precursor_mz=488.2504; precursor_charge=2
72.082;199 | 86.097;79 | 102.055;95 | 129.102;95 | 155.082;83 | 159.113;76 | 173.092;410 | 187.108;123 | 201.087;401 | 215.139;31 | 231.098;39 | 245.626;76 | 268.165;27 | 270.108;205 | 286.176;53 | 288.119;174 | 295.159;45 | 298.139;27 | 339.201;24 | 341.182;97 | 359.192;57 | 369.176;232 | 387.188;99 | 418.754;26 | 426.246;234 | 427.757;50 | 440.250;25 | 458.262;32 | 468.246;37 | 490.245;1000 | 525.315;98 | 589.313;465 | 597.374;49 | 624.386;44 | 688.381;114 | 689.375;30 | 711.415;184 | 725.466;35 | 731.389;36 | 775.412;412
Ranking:
1. AESVVPARM(+15.99) - 99%
Chemical formula: C40H70N12O14S
Calculated mass: 974.4855 Da
Mass error: +0.7 ppm
Explained intensity: 87%
Cleavages seen: 4 of 8
Protein match: Diphosphomevalonate decarboxylase (MVD, P53602)
Position in protein: 229-237
Protein's organism: Homo sapiens
Measured neutral mass: 974.486 Da
Ion assignments:
72.082;199 imm(V) | 86.097;79 ? | 102.055;95 imm(E) | 129.102;95 ? | 155.082;83 ? | 159.113;76 int(SV-CO) | 173.092;410 a2 | 187.108;123 int(SV) | 201.087;401 b2 | 215.139;31 ? | 231.098;39 ? | 245.626;76 y4(2+) | 268.165;27 int(VPA) | 270.108;205 b3-H2O | 286.176;53 int(SVV) | 288.119;174 b3 | 295.159;45 y5(2+) | 298.139;27 ? | 339.201;24 ? | 341.182;97 ? | 359.192;57 a4 | 369.176;232 b4-H2O | 387.188;99 b4 | 418.754;26 ? | 426.246;234 y4-CH4SO | 427.757;50 ? | 440.250;25 ? | 458.262;32 ? | 468.246;37 b5-H2O | 490.245;1000 y4 | 525.315;98 y5-CH4SO | 589.313;465 y5 | 597.374;49 ? | 624.386;44 y6-CH4SO | 688.381;114 y6 | 689.375;30 ? | 711.415;184 y7-CH4SO | 725.466;35 ? | 731.389;36 ? | 775.412;412 y7

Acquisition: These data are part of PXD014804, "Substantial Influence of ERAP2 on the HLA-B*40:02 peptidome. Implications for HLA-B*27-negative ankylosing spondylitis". Sample from Homo sapiens. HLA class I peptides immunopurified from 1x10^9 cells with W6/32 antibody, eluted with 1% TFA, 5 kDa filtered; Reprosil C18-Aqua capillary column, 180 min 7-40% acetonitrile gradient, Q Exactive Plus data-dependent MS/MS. Sample conditions: strain: HMy2.C1R transfected with HLA-B*40:02; material: B lymphoblastoid cells; extract: HLA class I-bound peptides (W6/32 immunoaffinity, acid elution). Prep note: protease digestion skipped. Method used for fragmentation: HCD.